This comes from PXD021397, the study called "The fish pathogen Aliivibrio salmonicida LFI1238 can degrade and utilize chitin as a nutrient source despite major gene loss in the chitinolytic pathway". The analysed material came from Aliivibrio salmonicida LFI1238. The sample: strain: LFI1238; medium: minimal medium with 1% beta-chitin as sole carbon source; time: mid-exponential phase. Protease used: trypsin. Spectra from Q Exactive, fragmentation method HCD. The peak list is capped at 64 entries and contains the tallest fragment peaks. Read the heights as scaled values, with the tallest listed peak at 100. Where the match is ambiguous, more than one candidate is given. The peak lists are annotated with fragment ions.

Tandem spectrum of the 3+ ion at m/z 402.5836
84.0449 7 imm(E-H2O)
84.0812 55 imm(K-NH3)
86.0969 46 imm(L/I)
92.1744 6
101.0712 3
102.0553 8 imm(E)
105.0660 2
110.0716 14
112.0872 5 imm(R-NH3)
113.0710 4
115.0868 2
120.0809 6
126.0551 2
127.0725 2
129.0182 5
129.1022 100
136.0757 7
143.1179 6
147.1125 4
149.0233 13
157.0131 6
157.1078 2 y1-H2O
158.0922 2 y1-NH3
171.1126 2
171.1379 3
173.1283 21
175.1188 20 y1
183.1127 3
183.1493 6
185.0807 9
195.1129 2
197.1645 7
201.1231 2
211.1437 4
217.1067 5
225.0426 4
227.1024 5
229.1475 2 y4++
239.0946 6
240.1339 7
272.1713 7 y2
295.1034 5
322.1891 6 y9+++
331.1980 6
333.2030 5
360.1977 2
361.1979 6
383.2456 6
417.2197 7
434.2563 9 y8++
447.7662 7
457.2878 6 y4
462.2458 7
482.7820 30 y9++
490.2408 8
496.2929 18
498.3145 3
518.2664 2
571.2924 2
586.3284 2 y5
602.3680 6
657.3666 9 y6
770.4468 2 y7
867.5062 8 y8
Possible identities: {"KLPPLAEGKPR": 0.99}
PTMs: none
Monoisotopic mass: 1204.7292 Da
Matched intensity: 39%
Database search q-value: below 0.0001
Taxon: Aliivibrio salmonicida
Neutral mass: 1204.729 Da